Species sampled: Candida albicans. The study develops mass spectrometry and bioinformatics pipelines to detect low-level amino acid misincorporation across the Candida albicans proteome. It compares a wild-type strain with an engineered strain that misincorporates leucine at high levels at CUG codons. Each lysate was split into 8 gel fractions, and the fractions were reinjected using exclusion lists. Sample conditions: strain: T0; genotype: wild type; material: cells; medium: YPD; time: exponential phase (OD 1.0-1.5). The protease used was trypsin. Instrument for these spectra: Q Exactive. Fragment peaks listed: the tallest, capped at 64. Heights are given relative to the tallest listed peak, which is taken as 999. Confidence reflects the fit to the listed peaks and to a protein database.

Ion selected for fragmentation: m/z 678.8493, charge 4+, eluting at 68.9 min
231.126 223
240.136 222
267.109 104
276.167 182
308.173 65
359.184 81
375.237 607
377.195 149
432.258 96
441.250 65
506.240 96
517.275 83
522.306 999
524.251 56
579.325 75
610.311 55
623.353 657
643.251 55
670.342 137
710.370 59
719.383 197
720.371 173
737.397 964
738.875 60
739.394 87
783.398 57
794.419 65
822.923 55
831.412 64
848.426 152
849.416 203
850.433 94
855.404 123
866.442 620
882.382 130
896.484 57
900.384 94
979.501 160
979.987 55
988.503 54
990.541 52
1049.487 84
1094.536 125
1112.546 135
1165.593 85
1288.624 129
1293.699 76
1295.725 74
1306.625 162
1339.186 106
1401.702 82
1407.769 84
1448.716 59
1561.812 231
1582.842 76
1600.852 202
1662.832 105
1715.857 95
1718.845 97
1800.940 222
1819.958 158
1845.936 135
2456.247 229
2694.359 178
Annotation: y(2) 276.167; y(3) 375.237; y(4) 522.306; y(5) 623.353; y(6) 737.397; y(7) 866.442; y(10) 1165.593; y(11) 1293.699; y(13) 1600.852; b(4) 524.251; b(8) 900.384; b(10) 1112.546; b(11) 1306.625; b(14) 1662.832; b(17)++ 988.503; y(6)-H2O 719.383; y(6)-NH3 720.371; y(7)-H2O 848.426; y(7)-NH3 849.416; y(9)-NH3++ 517.275; y(13)-H2O 1582.842; b(2)-H2O 240.136; b(3)-H2O 377.195; b(4)-H2O 506.240; b(8)-H2O 882.382; b(10)-H2O 1094.536; b(11)-H2O 1288.624; b(12)-H2O 1401.702; b(14)-H2O++ 822.923; b(15)-H2O 1715.857; b(17)-H2O++ 979.501; b(17)-NH3++ 979.987; int HE 267.109; int H[Carbamidomethyl]I 308.173
Candidate: EKHEGGFDLVH[Carbamidomethyl]IKDALENTFVTR (90%)
Modifications: carbamidomethylation on H11; Calculated monoisotopic mass: 2711.3667 Da; Precursor error: +0.5 ppm; Bonds covered: 13 of 22; Precursor neutral mass: 2711.368 Da; Residues the ladder does not order: E1-E4, G5-D8, L9-V10, A15-L16, T22-R23